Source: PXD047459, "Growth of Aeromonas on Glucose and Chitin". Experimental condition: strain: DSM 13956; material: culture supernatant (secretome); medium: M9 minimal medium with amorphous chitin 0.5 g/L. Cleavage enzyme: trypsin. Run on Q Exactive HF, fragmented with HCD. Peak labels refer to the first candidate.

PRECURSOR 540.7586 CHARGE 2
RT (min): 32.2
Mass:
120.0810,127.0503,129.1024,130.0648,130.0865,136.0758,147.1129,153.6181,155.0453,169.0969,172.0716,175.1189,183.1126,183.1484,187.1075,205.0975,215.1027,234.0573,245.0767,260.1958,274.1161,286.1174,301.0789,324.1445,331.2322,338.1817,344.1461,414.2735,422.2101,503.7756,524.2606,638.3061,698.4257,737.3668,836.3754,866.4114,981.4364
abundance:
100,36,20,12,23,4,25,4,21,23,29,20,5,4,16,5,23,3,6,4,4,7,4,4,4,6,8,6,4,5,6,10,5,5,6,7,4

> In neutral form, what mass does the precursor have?
Neutral mass = 2 × (m/z − 1.00728) = 1079.503 Da.

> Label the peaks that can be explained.
m/z 175.1189: y1 +R
m/z 338.1817: y2 +Y
m/z 524.2606: y3 +W
m/z 638.3061: y4 +N
m/z 737.3668: y5 +V
m/z 866.4114: y6 +E
m/z 981.4364: y7 +D
m/z 215.1027: b2 +VD
m/z 344.1461: b3 +E
m/z 187.1075: a2
m/z 136.0758: Y immonium

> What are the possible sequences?
VDEVNWYR
Est. probability: 0.99

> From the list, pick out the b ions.
b2 and b3.

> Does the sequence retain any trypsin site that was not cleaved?
None.

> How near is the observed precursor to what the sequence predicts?
The calculated value is m/z 540.7591, and the resulting error is -0.9 ppm.

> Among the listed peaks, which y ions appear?
y1, y2, y3, y4, y5, y6 and y7.